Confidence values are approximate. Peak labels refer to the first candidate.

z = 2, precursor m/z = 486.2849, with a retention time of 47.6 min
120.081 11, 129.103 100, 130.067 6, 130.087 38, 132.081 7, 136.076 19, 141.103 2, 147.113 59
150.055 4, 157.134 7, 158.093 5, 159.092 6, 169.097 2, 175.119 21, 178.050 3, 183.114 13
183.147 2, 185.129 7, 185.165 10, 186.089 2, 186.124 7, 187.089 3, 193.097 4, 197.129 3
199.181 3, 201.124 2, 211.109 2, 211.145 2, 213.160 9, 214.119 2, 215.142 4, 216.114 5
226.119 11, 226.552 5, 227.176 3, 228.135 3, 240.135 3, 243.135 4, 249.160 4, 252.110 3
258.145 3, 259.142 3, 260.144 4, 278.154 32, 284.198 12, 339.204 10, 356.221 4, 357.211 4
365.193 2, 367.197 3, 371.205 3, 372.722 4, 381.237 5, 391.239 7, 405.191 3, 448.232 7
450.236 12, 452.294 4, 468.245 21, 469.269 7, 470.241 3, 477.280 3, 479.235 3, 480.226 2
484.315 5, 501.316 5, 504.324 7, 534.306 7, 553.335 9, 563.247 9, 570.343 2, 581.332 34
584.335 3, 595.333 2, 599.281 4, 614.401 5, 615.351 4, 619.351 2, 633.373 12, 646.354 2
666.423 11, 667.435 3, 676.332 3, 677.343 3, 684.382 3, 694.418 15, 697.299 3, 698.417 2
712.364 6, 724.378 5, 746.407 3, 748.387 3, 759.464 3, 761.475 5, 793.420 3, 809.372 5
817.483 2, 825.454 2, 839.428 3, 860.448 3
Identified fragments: 147.113 (y1+); 278.154 (y2+); 391.239 (y3+); 504.324 (y4+); 633.373 (y5+); 381.237 (y6++); 211.109 (b2+); 339.204 (b3+); 468.245 (b4+); 581.332 (b5+); 694.418 (b6+); 825.454 (b7+); 129.103 (y1-H2O+); 130.087 (y1-NH3+); 260.144 (y2-H2O+); 615.351 (y5-H2O+); 372.722 (y6-NH3++); 193.097 (b2-H2O+); 450.236 (b4-H2O+); 183.114 (a2+); 553.335 (a5+); 666.423 (a6+); 477.280 (precursor-H2O++); 356.221 (EII internal); 484.315 (KEII internal)
Call: [Gln->pyro-Glu]-QVKEIIMK
Est. probability: 0.99
Mods: cyclisation to pyroglutamate on the N-terminus
Calculated mass: 970.5521 Da
Error: +3.2 ppm
Explained intensity: 55%
Cleavages seen: 6 of 7
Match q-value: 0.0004

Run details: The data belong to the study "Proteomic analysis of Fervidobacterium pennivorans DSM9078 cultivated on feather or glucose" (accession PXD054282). The sample under study is from Fervidobacterium pennivorans DSM 9078. Conditions of this sample: strain: DSM 9078; genome: CP003260. Protein digestion was performed with trypsin. Note that the instrument was Orbitrap Exploris 480.